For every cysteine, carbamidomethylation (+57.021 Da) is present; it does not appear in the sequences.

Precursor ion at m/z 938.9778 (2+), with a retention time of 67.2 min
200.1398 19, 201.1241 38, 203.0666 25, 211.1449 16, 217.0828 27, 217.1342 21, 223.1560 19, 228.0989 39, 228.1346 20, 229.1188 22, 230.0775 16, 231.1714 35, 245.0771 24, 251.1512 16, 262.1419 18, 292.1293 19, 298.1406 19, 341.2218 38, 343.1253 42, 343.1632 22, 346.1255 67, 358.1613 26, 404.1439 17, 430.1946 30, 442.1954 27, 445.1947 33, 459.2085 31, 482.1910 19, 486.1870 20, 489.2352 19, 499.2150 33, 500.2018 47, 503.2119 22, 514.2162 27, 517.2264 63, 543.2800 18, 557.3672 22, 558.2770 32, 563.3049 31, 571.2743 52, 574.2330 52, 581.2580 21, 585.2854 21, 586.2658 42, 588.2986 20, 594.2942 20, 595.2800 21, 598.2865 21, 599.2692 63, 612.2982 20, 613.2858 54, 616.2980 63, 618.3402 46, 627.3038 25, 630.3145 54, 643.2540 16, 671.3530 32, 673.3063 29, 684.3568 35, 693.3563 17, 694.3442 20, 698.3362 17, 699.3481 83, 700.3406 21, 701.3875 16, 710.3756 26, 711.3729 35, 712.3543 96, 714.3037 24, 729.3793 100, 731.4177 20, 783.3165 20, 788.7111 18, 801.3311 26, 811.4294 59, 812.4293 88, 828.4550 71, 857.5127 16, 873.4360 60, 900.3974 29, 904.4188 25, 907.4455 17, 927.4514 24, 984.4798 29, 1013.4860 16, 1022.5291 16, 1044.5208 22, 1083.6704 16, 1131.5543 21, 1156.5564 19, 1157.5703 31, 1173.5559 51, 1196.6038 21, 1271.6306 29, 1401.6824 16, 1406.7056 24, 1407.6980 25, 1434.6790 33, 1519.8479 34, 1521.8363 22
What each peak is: [(729.3793, "b7"), (712.3543, "b7-NH3"), (828.4550, "b8"), (346.1255, "int. TDE"), (599.2692, "b6-NH3"), (616.2980, "b6"), (811.4294, "b8-NH3"), (1173.5559, "b11"), (341.2218, "int. NLL"), (231.1714, "y2"), (711.3729, "b7-H2O"), (445.1947, "int. VTDE"), (459.2085, "int. TDEI"), (430.1946, "int. SDNL"), (358.1613, "int. DEI"), (343.1632, "int. DNL"), (1044.5208, "b10"), (503.2119, "b5"), (598.2865, "b6-H2O"), (486.1870, "b5-NH3"), (588.2986, "a6"), (1156.5564, "b11-NH3"), (404.1439, "int. SSDN"), (1401.6824, "b13"), (701.3875, "a7")]
Top candidate: VSSDNLLVTDEIDSASVL
Certainty: probable
Mods: none; Theoretical neutral mass: 1875.9313 Da; Mass error: +5.2 ppm; Intensity explained: 32%; Bond coverage: 8 of 17; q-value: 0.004; Measured neutral mass: 1875.941 Da; Cleavage: one end was not made by the enzyme; Order not shown by the fragments: V1-N5, T9-D10, I12-D13, S14-S16, V17-L18

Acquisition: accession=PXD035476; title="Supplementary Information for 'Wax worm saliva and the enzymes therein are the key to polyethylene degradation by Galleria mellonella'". Organism of origin: Galleria mellonella. Saliva diluted in Tris-Cl/NaCl/DTT/glycerol buffer; tryptic peptides separated on Easy-nLC 1000 with PepMap C18 (15 cm), 60 min gradient; Q Exactive HF, data-dependent top-15 HCD, positive mode; Sequest/Proteome Discoverer search. Conditions of this sample: material: saliva; time: larva; medium: beeswax. Enzymatic digestion was performed using trypsin. The experiment used Q Exactive HF as its mass spectrometer.